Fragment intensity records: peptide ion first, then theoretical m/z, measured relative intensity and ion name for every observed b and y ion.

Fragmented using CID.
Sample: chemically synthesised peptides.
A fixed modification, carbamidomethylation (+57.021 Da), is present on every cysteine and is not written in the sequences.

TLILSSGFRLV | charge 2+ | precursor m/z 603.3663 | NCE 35
215.139 / 1954 = b2
231.170 / 309 = y2
296.184 / 50 = y5^2+
328.223 / 3528 = b3
383.216 / 64 = y7^2+
387.271 / 805 = y3
439.758 / 162 = y8^2+
441.307 / 2191 = b4
488.285 / 634 = b9^2+
496.300 / 2715 = y9^2+
528.339 / 3472 = b5
534.340 / 635 = y4
544.827 / 2864 = b10^2+
552.842 / 208 = y10^2+
591.361 / 2045 = y5
615.371 / 271 = b6
672.393 / 195 = b7
678.393 / 10000 = y6
765.425 / 8975 = y7
819.461 / 307 = b8
878.509 / 5220 = y8
975.562 / 989 = b9
991.594 / 2262 = y9
1088.646 / 191 = b10
1104.678 / 3 = y10

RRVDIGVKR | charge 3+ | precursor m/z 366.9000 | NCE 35
152.111 / 5 = y2^2+
157.108 / 390 = b2^2+
175.119 / 2058 = y1
206.643 / 114 = b3^2+
230.156 / 250 = y4^2+
264.156 / 10000 = b4^2+
286.698 / 1587 = y5^2+
303.214 / 398 = y2
313.210 / 208 = b2
320.698 / 190 = b5^2+
344.211 / 132 = y6^2+
349.209 / 1908 = b6^2+
393.745 / 20 = y7^2+
398.743 / 422 = b7^2+
402.282 / 206 = y3
412.278 / 139 = b3
459.304 / 825 = y4
462.791 / 4104 = b8^2+
471.796 / 616 = y8^2+
527.305 / 257 = b4
572.388 / 2832 = y5
640.389 / 25 = b5
687.415 / 21 = y6
697.410 / 21 = b6
786.483 / 32 = y7
796.479 / 44 = b7

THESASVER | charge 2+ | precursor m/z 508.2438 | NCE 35
175.119 / 364 = y1
228.098 / 61 = b4^2+
239.114 / 5142 = b2
281.153 / 36 = y5^2+
304.162 / 220 = y2
307.132 / 22 = b6^2+
356.667 / 218 = b7^2+
368.156 / 2485 = b3
389.190 / 53 = y7^2+
403.230 / 553 = y3
421.188 / 289 = b8^2+
455.188 / 797 = b4
457.720 / 3628 = y8^2+
490.262 / 4058 = y4
526.226 / 422 = b5
561.299 / 1218 = y5
613.258 / 148 = b6
648.331 / 3823 = y6
712.326 / 487 = b7
777.374 / 10000 = y7
841.369 / 444 = b8
914.433 / 23 = y8

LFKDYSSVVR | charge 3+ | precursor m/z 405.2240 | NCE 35
137.597 / 71 = y2^2+
175.119 / 528 = y1
187.132 / 890 = y3^2+
195.131 / 23 = b3^2+
230.648 / 1354 = y4^2+
252.644 / 85 = b4^2+
261.160 / 1642 = b2
274.164 / 5698 = y5^2+
274.187 / 5698 = y2
334.176 / 665 = b5^2+
373.256 / 4312 = y3
377.692 / 2695 = b6^2+
389.255 / 577 = b3
413.209 / 51 = y7^2+
421.208 / 562 = b7^2+
460.288 / 6523 = y4
470.742 / 459 = b8^2+
477.256 / 10000 = y8^2+
504.282 / 386 = b4
520.277 / 100 = b9^2+
547.320 / 838 = y5
550.790 / 9727 = y9^2+
667.345 / 753 = b5
710.383 / 130 = y6
754.377 / 1131 = b6
825.410 / 429 = y7
841.409 / 489 = b7
940.477 / 57 = b8

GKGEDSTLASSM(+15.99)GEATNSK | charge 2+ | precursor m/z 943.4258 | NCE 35
348.188 / 477 = y3
372.188 / 2388 = b4
430.211 / 202 = b9^2+
449.235 / 2607 = y4
487.215 / 4727 = b5
514.222 / 604 = y10^2+
520.273 / 2046 = y5
574.247 / 1543 = b6
606.282 / 299 = y12^2+
619.272 / 484 = b13^2+
649.315 / 853 = y6
675.294 / 1794 = b7
706.337 / 3298 = y7
719.312 / 355 = b15^2+
788.378 / 6738 = b8
850.868 / 639 = y17^2+
853.372 / 991 = y8
859.416 / 6562 = b9
870.373 / 1876 = b18^2+
1027.436 / 9746 = y10
1033.480 / 1393 = b11
1098.473 / 10000 = y11
1180.515 / 1365 = b12
1211.557 / 3281 = y12
1237.536 / 257 = b13
1312.605 / 1396 = y13
1366.579 / 1573 = b14
1399.637 / 4700 = y14
1437.616 / 502 = b15
1514.664 / 601 = y15
1538.664 / 1691 = b16
1700.728 / 231 = y17

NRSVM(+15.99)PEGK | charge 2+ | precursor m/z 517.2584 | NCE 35
147.113 / 568 = y1
204.134 / 4436 = y2
229.130 / 371 = b4^2+
271.151 / 1025 = b2
289.136 / 197 = y5^2+
333.177 / 384 = y3
351.174 / 318 = b6^2+
358.183 / 228 = b3
382.186 / 333 = y7^2+
430.230 / 6016 = y4
444.206 / 4011 = b8^2+
457.252 / 1588 = b4
460.237 / 2482 = y8^2+
577.265 / 978 = y5
604.287 / 10000 = b5
676.333 / 417 = y6
701.340 / 233 = b6
763.365 / 1482 = y7
830.383 / 7681 = b7
887.404 / 2458 = b8
919.467 / 215 = y8

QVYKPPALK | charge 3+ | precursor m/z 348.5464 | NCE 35
147.113 / 901 = y1
166.121 / 23 = y3^2+
214.647 / 230 = y4^2+
228.134 / 339 = b2
260.150 / 379 = b4^2+
260.197 / 379 = y2
263.173 / 10000 = y5^2+
308.676 / 99 = b5^2+
331.234 / 1024 = y3
357.203 / 409 = b6^2+
391.198 / 101 = b3
392.721 / 388 = b7^2+
408.753 / 4958 = y7^2+
428.287 / 3828 = y4
449.263 / 2810 = b8^2+
458.287 / 2159 = y8^2+
519.293 / 67 = b4
525.340 / 2000 = y5
616.345 / 7 = b5
653.434 / 39 = y6
713.398 / 109 = b6
784.435 / 17 = b7
816.498 / 4 = y7

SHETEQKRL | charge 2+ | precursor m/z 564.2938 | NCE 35
225.098 / 9146 = b2
288.203 / 1479 = y2
354.141 / 3818 = b3
416.298 / 988 = y3
452.248 / 1385 = y7^2+
455.188 / 694 = b4
498.746 / 4453 = b8^2+
520.778 / 4009 = y8^2+
544.357 / 1946 = y4
584.231 / 1154 = b5
673.399 / 1813 = y5
712.290 / 846 = b6
774.447 / 7847 = y6
840.385 / 622 = b7
903.489 / 10000 = y7
996.486 / 95 = b8

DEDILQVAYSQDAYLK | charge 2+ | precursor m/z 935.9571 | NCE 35
260.197 / 4 = y2
360.104 / 974 = b3
423.260 / 820 = y3
473.188 / 1230 = b4
494.243 / 338 = y8^2+
494.297 / 338 = y4
579.295 / 87 = y10^2+
586.272 / 1232 = b5
609.324 / 958 = y5
643.325 / 130 = y11^2+
699.867 / 374 = y12^2+
714.330 / 1383 = b6
737.383 / 1825 = y6
756.409 / 370 = y13^2+
813.399 / 5459 = b7
824.415 / 5786 = y7
878.444 / 83 = y15^2+
884.436 / 4612 = b8
987.478 / 7476 = y8
1047.499 / 3574 = b9
1058.515 / 10000 = y9
1134.531 / 1123 = b10
1157.584 / 4097 = y10
1262.590 / 414 = b11
1285.642 / 2722 = y11
1377.617 / 243 = b12
1398.726 / 1686 = y12
1448.654 / 1042 = b13
1511.810 / 75 = y13
1611.717 / 931 = b14
1626.837 / 35 = y14
1724.801 / 695 = b15